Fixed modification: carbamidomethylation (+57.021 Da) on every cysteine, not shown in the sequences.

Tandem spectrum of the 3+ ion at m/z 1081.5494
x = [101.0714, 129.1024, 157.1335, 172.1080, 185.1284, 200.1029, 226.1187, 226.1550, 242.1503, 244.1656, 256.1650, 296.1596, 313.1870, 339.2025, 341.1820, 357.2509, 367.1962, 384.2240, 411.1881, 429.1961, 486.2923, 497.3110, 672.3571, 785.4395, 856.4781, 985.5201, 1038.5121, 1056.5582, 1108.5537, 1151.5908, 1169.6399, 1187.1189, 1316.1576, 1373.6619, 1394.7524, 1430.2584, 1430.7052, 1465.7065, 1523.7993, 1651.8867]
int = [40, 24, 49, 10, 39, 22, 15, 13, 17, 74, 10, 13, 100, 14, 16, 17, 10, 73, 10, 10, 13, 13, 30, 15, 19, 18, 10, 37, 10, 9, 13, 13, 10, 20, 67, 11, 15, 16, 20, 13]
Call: ALQALDEESADFTSLKEPQIAEALGEELPK
Estimated confidence: confident, 99%
Modified residues: none; Monoisotopic mass: 3241.6242 Da; Error: +0.7 ppm; Cleavages seen: 18 of 29; Stretches of unproven order: A1-L2, S9-L15, P18-Q19, G25-E26, P29-K30
Interpreted peaks: [(101.0714, "immonium Q"), (129.1024, "y(1)-H2O"), (157.1335, "a(2)"), (172.1080, "internal QA-CO"), (185.1284, "b(2)"), (200.1029, "internal QA"), (226.1187, "internal PQ"), (226.1550, "y(2)-H2O"), (242.1503, "internal LQ"), (244.1656, "y(2)"), (296.1596, "b(3)-NH3"), (313.1870, "b(3)"), (339.2025, "internal PQI"), (357.2509, "y(3)"), (367.1962, "b(4)-NH3"), (384.2240, "b(4)"), (429.1961, "internal ALDE"), (486.2923, "y(4)"), (497.3110, "b(5)"), (672.3571, "y(6)"), (785.4395, "y(7)"), (856.4781, "y(8)"), (985.5201, "y(9)"), (1056.5582, "y(10)"), (1169.6399, "y(11)"), (1187.1189, "y(22)++"), (1316.1576, "y(24)++"), (1373.6619, "y(25)++"), (1394.7524, "y(13)"), (1523.7993, "y(14)"), (1651.8867, "y(15)")]

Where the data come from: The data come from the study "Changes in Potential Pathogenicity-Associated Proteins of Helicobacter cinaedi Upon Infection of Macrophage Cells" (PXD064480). The sample analysed here came from Helicobacter cinaedi CCUG 18818 = ATCC BAA-847. Bacterial cells lysed in SDS/urea, reduced with DTT, alkylated with iodoacetamide, trypsin digested, StageTip desalted; nanoLC on 50 cm C18 column, Q Exactive HF-X DDA top-15 HCD; Mascot and X! Tandem search. The sample: strain: ATCC BAA-847. Protease: trypsin.